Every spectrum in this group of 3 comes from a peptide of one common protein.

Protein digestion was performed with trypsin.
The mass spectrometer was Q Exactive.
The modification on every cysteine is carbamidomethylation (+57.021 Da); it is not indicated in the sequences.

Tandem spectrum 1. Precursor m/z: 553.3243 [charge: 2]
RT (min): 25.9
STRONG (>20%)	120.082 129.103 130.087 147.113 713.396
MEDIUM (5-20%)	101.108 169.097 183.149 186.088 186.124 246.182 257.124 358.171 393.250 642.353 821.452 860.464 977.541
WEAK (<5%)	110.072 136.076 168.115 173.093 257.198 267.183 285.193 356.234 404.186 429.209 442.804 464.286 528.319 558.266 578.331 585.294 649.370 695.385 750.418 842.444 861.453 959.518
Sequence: KGVATANAFVK (confidence 99%)
Peaks accounted for: 129.103 y1-H2O, 120.082 immonium F, 147.113 y1, 130.087 y1-NH3, 713.396 b8, 642.353 b7, 246.182 y2, 821.452 y8, 393.250 y3, 977.541 y10, 860.464 b9, 169.097 b2-NH3, 186.124 b2, 358.171 ATAN internal, 257.124 ANA internal, 101.108 a1, 186.088 AN internal, 267.183 b3-H2O, 285.193 b3, 578.331 y5, 842.444 b9-H2O, 464.286 y4, 649.370 y6, 356.234 b4, 750.418 y7, 173.093 AT internal, 695.385 b8-H2O, 257.198 a3, 168.115 b2-H2O, 528.319 b6

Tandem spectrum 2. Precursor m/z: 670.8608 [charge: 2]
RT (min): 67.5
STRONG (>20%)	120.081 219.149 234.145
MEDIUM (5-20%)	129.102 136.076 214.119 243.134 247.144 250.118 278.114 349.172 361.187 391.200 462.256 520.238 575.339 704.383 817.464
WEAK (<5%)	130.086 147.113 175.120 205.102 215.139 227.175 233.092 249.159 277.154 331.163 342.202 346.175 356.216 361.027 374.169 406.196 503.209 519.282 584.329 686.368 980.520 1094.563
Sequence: FVNYIELLDSK (confidence 99%)
Peaks accounted for: 120.081 immonium F, 219.149 a2, 234.145 y2, 250.118 NY-CO internal, 247.144 b2, 349.172 y3, 278.114 NY internal, 817.464 y7, 136.076 immonium Y, 243.134 IE internal, 129.102 y1-H2O, 391.200 NYI internal, 704.383 y6, 462.256 y4, 361.187 b3, 575.339 y5, 520.238 NYIE internal, 214.119 VN internal, 215.139 IE-CO internal, 147.113 y1, 1094.563 y9, 686.368 y6-H2O, 356.216 IEL internal, 406.196 YIE internal, 130.086 y1-NH3, 277.154 YI internal, 249.159 YI-CO internal, 980.520 y8, 331.163 y3-H2O, 519.282 YIEL internal, 227.175 LL internal, 342.202 LLD internal

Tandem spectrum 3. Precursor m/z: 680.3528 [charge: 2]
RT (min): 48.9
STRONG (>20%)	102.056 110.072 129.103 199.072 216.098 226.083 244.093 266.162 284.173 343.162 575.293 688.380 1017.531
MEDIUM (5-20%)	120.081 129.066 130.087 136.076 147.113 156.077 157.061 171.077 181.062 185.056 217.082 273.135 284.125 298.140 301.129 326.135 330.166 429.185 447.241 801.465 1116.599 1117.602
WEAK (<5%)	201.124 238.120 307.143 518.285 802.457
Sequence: NEVSELLGAYHK (confidence 99%)
Peaks accounted for: 244.093 b2, 216.098 a2, 110.072 immonium H, 284.173 y2, 1017.531 y9, 575.293 y5, 199.072 SE-H2O internal, 102.056 immonium E, 343.162 b3, 226.083 b2-H2O, 266.162 y2-H2O, 129.103 y1-H2O, 688.380 y6, 447.241 y3, 136.076 immonium Y, 301.129 YH internal, 147.113 y1, 130.087 y1-NH3, 217.082 SE internal, 801.465 y7, 273.135 YH-CO internal, 330.166 SEL internal, 326.135 b3-NH3, 1117.602 y10 isotope, 129.066 GA internal, 1116.599 y10

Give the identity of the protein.
Methyl-accepting chemotaxis protein (FUT82_12410, A0AAE6IUZ8, Treponema phagedenis).

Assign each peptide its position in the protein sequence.
FVNYIELLDSK (145-155), NEVSELLGAYHK (283-294), KGVATANAFVK (528-538).

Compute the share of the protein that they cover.
5% of the sequence (34 out of 745 residues).